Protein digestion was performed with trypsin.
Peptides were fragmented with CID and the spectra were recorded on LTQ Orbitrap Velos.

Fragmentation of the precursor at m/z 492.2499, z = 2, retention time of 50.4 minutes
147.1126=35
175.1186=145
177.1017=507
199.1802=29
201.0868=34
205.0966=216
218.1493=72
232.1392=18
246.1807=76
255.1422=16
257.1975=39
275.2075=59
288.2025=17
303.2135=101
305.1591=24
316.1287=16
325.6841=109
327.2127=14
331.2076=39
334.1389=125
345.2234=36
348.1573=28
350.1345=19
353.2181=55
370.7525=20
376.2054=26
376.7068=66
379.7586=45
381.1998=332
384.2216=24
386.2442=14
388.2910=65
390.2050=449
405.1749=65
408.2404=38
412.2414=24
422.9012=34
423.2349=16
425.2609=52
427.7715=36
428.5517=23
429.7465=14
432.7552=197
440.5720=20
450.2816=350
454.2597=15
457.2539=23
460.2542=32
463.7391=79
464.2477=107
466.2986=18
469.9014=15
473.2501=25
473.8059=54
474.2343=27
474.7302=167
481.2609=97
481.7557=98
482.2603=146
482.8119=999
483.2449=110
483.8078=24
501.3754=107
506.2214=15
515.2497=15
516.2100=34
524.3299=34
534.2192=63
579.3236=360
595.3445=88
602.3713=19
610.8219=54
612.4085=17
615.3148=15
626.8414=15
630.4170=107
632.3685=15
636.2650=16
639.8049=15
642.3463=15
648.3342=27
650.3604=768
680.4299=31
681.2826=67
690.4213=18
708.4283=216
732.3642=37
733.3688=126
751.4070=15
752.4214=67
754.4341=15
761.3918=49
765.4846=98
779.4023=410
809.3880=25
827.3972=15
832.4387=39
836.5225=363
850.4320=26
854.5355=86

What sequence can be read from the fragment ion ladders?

Precursor m/z 492.2499 at 2+ works out to 982.485 Da neutral mass.

The y-ion series, read from the C-terminus, with a start of 19.018 (water plus a proton):
y1 175.1186: +156.1008 = R
y2 303.2135: +128.0949 = K
y3 450.2816: +147.0681 = F
y4 579.3236: +129.0420 = E
y5 650.3604: +71.0368 = A
y6 779.4023: +129.0419 = E
Last y -> MH+ (whole peptide): 204.09 = a gap that fits F + G (order open)

b series from the N-terminal end, starting value H+ (1.007):
b2 205.0966: +204.0893 = a gap that fits F + G (order open)
b3 334.1389: +129.0423 = E
b4 405.1749: +71.0360 = A
b5 534.2192: +129.0443 = E
b6 681.2826: +147.0634 = F
b7 809.3880: +128.1054 = K
The last b ion falls 156.09 short of MH+ minus water, which corresponds to R

Partial sequence: (204.0893 Da)EAEFKR.

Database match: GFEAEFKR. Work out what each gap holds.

GF accounts for the 204.0893 gap (calc. 204.090).
Whole peptide: calculated 982.487 Da, measured 982.485.

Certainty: very high, 99%
Assigned peaks: y1 = 175.1186, a2 = 177.1017, int EA = 201.0868, b2 = 205.0966, y2 = 303.2135, b3-H2O = 316.1287, y5++ = 325.6841, b3 = 334.1389, int FEA = 348.1573, y6-H2O++ = 381.1998, y6++ = 390.2050, b4 = 405.1749, y3 = 450.2816, y7++ = 463.7391, precursor-H2O++ = 483.2449, a5 = 506.2214, b5-H2O = 516.2100, b5 = 534.2192, y4 = 579.3236, y5 = 650.3604, b6 = 681.2826, y6-H2O = 761.3918, y6 = 779.4023, b7 = 809.3880